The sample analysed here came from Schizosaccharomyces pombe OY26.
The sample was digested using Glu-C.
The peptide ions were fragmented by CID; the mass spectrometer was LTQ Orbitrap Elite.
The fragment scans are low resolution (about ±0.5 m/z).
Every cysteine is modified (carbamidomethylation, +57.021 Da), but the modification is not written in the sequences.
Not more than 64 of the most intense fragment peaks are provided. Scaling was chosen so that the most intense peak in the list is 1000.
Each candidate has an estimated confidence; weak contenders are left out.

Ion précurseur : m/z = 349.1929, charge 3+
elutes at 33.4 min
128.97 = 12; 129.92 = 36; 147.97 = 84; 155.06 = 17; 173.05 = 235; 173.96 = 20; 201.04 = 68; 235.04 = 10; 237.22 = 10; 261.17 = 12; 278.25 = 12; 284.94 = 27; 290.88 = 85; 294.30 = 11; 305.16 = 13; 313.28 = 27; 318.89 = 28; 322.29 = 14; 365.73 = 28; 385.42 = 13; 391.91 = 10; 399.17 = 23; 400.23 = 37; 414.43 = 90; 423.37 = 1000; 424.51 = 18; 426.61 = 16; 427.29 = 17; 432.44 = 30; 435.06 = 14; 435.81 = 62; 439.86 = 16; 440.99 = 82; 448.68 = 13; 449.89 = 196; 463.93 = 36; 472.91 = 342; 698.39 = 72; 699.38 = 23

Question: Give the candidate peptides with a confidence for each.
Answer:
1) TVDRKNALE [99%]

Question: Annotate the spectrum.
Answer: 129.92 is y1-H2O | 147.97 is y1 | 173.05 is a2 | 201.04 is b2 | 365.73 is y6 2+ | 414.43 is y7-H2O 2+ | 423.37 is y7 2+ | 440.99 is b8-H2O 2+ | 449.89 is b8 2+ | 463.93 is y8-H2O 2+ | 472.91 is y8 2+